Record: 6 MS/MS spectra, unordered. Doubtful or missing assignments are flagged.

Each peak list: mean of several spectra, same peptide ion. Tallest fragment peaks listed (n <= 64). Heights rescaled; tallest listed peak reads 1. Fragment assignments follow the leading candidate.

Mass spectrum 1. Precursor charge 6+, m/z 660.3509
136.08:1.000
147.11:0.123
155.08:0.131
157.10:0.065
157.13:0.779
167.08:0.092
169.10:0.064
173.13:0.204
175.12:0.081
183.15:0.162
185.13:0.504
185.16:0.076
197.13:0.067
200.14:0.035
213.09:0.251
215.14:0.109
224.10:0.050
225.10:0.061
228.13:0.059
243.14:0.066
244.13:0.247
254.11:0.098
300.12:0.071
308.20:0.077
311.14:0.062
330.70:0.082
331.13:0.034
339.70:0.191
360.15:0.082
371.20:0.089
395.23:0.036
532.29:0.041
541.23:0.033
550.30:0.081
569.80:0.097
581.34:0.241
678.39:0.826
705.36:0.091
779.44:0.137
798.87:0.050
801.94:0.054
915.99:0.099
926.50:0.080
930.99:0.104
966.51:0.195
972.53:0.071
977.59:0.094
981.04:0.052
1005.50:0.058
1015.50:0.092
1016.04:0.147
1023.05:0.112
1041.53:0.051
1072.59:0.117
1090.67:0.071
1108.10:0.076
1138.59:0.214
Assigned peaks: 136.08 [Imm-Y], 147.11 [y1], 155.08 [internal-GP], 157.13 [a2], 185.13 [b2], 200.14 [internal-LN-CO], 213.09 [internal-PD], 225.10 [internal-SH], 228.13 [internal-LN], 300.12 [internal-SPD], 308.20 [internal-PPL], 330.70 [y6-H2O^2], 331.13 [internal-TND], 339.70 [y6^2], 360.15 [internal-PDF], 371.20 [y3], 395.23 [internal-PPLS], 532.29 [internal-PPLSH], 569.80 [y10^2], 581.34 [y5], 678.39 [y6], 705.36 [y13^2], 779.44 [y7], 966.51 [b19^2], 1023.05 [b20^2], 1041.53 [y9], 1072.59 [b21^2], 1108.10 [b22^2], 1138.59 [y10]
Peptide candidates: {"AIVTNDSGLMHVAAALNRPLVALYGPSSPDFTPPLSHK": "highly likely"}
Mods: none | Intensity explained: 70% | Cleavages seen: 13 of 37 | Source protein: Lipopolysaccharide heptosyltransferase 2 (waaF, P37692) | Position in protein: 264-301

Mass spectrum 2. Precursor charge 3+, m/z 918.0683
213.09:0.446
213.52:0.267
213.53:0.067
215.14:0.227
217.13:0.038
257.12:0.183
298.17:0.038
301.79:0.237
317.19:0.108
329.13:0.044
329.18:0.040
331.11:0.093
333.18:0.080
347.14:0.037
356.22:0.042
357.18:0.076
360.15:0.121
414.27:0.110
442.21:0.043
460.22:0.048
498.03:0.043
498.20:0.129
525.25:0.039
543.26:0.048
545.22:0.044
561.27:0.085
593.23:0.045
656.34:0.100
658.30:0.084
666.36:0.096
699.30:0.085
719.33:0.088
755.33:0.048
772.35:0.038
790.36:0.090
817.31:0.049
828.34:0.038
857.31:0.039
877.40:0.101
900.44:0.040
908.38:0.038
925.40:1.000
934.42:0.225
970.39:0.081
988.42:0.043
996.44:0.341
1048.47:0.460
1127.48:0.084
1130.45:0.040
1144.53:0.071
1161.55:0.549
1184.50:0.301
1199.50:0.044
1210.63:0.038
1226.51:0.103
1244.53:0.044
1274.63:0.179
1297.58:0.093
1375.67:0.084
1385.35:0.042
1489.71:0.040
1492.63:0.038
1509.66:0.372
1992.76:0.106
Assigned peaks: 257.12 [b3], 333.18 [y3], 360.15 [internal-PFD], 593.23 [internal-PENHD], 699.30 [y6], 755.33 [y14^2], 828.34 [y7], 908.38 [y8-NH3], 925.40 [y8], 996.44 [y9], 1127.48 [y10], 1130.45 [b11], 1184.50 [y11], 1226.51 [b12-NH3], 1297.58 [y12], 1492.63 [y14-NH3], 1509.66 [y14]
Peptide candidates: {"AANPFDNNNDGLPDLGMAPENHDGEK": "highly likely"}
Mods: none | Intensity explained: 37% | Cleavages seen: 11 of 25 | Source protein: Uncharacterized protein YchO (ychO, P39165) | Position in protein: 32-57

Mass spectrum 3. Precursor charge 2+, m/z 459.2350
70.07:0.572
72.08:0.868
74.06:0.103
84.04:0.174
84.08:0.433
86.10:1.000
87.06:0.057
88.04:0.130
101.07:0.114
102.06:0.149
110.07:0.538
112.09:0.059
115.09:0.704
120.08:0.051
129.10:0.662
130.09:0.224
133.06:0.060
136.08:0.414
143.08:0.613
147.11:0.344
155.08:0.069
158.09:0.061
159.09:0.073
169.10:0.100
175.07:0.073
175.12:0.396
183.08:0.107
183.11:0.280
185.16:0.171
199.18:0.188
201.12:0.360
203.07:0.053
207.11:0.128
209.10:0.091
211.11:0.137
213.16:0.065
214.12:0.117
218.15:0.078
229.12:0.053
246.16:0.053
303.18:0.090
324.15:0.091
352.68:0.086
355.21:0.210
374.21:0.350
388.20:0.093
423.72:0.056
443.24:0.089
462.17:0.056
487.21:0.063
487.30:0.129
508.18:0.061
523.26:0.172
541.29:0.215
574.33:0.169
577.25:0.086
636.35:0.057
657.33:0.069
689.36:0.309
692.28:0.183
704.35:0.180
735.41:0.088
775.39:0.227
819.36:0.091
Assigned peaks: 84.08 [Imm-K-NH3], 110.07 [Imm-H], 115.09 [a2], 129.10 [y1-H2O], 130.09 [y1-NH3], 136.08 [Imm-Y], 143.08 [b2], 147.11 [y1], 159.09 [Imm-W], 201.12 [y2-NH3], 214.12 [b3], 218.15 [y2], 352.68 [y5^2], 355.21 [y3], 388.20 [y6^2], 423.72 [y7^2], 487.21 [internal-YWH], 541.29 [y4], 704.35 [y5], 775.39 [y6]
Peptide candidates: {"AAAYWHAK": "almost certain"}
Mods: none | Intensity explained: 43% | Cleavages seen: 7 of 7 | Source protein: NADPH-dependent ferric-chelate reductase (yqjH, Q46871) | Position in protein: 247-254

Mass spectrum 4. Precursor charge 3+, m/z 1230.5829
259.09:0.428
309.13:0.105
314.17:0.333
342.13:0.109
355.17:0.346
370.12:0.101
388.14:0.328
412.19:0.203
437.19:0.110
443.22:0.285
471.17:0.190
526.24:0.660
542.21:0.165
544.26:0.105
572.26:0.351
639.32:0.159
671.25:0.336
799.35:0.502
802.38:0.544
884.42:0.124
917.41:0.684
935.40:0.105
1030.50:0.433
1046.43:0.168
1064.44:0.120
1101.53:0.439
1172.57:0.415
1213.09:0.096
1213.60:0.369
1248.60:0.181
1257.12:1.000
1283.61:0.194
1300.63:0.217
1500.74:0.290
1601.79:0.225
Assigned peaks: 259.09 [internal-EE], 309.13 [internal-NGH], 314.17 [b3], 342.13 [internal-PDE], 355.17 [y3], 370.12 [internal-EEE-H2O], 388.14 [internal-EEE], 412.19 [y4], 437.19 [internal-NGHQ], 443.22 [b4], 471.17 [internal-PDEE], 526.24 [y5], 542.21 [internal-PDEEA], 544.26 [a5], 572.26 [b5], 639.32 [y6], 671.25 [internal-PDEEAE], 802.38 [y7], 917.41 [y8], 935.40 [b8], 1030.50 [y9], 1046.43 [b9-H2O], 1064.44 [b9], 1101.53 [y10], 1172.57 [y11], 1248.60 [y23-NH3^2], 1257.12 [y23^2], 1283.61 [y12-NH3], 1300.63 [y12], 1500.74 [y14], 1601.79 [y15]
Peptide candidates: {"ALEEEFDTEIPDEEAEKITTVQAAIDYINGHQA": "almost certain"}
Mods: none | Intensity explained: 90% | Cleavages seen: 18 of 32 | Source protein: Acyl carrier protein (acpP, P0A6A8) | Position in protein: 46-78

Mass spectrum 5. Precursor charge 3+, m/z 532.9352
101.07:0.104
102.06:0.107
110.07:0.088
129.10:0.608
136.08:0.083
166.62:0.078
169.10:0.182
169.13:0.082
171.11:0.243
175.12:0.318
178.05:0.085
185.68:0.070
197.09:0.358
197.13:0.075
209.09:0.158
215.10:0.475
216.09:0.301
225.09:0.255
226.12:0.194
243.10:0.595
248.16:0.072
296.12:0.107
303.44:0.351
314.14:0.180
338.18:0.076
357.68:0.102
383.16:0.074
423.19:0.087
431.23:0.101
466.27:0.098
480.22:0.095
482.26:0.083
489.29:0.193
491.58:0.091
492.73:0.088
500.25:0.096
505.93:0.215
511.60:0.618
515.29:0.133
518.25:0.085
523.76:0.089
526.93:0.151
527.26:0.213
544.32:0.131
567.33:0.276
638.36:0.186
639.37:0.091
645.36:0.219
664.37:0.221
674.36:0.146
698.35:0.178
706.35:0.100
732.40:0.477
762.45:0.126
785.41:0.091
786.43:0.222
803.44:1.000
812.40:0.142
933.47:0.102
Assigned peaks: 101.07 [Imm-Q], 136.08 [Imm-Y], 175.12 [y1], 296.12 [b3-H2O], 314.14 [b3], 338.18 [y2], 466.27 [y3], 480.22 [b8^2], 511.60 [precursor-CH4SO^3], 526.93 [precursor-H2O^3], 527.26 [precursor-NH3^3], 567.33 [y4], 638.36 [y5], 639.37 [y5+i], 674.36 [y11-CH4SO^2], 698.35 [b6], 706.35 [y11^2], 785.41 [y6], 812.40 [b7]
Peptide candidates: {"ANQRLDNM(+15.99)ATKYR": "almost certain"}
Mods: oxidation on M8 | Intensity explained: 28% | Cleavages seen: 9 of 12 | Source protein: Major outer membrane lipoprotein Lpp (lpp, P69776) | Position in protein: 65-77

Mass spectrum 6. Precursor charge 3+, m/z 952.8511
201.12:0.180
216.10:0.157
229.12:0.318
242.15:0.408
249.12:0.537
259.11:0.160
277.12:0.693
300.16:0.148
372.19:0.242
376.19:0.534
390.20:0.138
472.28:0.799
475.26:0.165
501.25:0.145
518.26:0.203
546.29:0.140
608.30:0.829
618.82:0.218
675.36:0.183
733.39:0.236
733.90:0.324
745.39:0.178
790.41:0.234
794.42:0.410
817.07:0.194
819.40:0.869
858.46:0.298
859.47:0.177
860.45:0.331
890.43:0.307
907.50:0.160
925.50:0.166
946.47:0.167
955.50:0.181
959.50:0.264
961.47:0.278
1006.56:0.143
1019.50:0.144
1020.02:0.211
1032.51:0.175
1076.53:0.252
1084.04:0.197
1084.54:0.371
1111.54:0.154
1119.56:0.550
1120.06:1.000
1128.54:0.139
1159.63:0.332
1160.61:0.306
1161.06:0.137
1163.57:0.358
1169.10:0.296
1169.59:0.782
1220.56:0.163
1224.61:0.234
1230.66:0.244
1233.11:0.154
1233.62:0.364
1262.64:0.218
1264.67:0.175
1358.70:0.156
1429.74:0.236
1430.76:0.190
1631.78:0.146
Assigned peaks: 300.16 [b3], 790.41 [y7], 925.50 [b19-H2O^2], 1076.53 [y10], 1163.57 [y11], 1262.64 [y12]
Peptide candidates: {"ADILSPVKETGTLLGVVSSQAAELC(+57.02)GLK": "about even"}

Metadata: Sample from Escherichia coli. Fragmentation type: HCD.